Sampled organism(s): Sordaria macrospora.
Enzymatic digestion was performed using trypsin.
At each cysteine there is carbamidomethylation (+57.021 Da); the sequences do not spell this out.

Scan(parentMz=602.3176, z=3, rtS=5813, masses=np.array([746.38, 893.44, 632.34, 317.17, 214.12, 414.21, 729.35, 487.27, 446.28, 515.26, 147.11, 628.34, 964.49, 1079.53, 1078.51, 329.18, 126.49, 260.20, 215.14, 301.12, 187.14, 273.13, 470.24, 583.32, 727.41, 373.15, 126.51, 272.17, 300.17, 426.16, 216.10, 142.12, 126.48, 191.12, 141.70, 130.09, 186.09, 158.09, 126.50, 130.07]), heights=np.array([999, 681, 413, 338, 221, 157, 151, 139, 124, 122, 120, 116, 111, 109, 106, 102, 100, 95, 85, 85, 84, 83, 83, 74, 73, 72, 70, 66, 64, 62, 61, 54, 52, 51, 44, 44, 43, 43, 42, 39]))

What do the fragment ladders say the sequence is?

At charge 3+, a precursor m/z of 602.3176 gives a neutral mass of 1803.931 Da.

In the y series, reading runs from the C-terminus and begins at water plus a proton (19.018):
y1 147.11: +128.09 = K
y2 260.20: +113.09 = L/I
y3 446.28: +186.08 = W
y? 632.34: +186.06 = a mass that would fit W, or A + D, or E + G
y? 746.38: +114.04 = N
y? 893.44: +147.06 = F
y? 964.49: +71.05 = A
Between the last y ion and the whole peptide (MH+): 840.45 = a gap of unknown composition

b ions in order from the N-terminus, measured from a proton (1.007):
b2 215.14: +214.13 = a mass that would fit L/I + T
b3 329.18: +114.04 = N
b4 515.26: +186.08 = W
b5 628.34: +113.08 = L/I
b6 727.41: +99.07 = V

Joining the ladders at b 727.41 and y 964.49: 114.05 = N

Combined: (214.13 Da)NWLVNAFN(186.06 Da)WLK. These steps give only the mass of each gap. Leu and Ile weigh the same, so both are written L.

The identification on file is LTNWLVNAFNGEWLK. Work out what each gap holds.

The gap of 214.13 is LT, calculated 214.132.
The gap of 186.06 is GE, calculated 186.064.
The peptide's calculated mass is 1803.931 Da.

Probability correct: 99%
Assignments:
m/z 130.09: y1-NH3
m/z 147.11: y1
m/z 158.09: internal-NA-CO
m/z 186.09: internal-NA
m/z 187.14: a2
m/z 214.12: internal-VN
m/z 215.14: b2
m/z 216.10: internal-TN
m/z 260.20: y2
m/z 272.17: internal-WL-CO
m/z 300.17: internal-WL
m/z 329.18: b3
m/z 373.15: internal-GEW
m/z 414.21: internal-NWL
m/z 446.28: y3
m/z 487.27: a4
m/z 515.26: b4
m/z 628.34: b5
m/z 632.34: y5
m/z 727.41: b6
m/z 729.35: y6-NH3
m/z 746.38: y6
m/z 893.44: y7
m/z 964.49: y8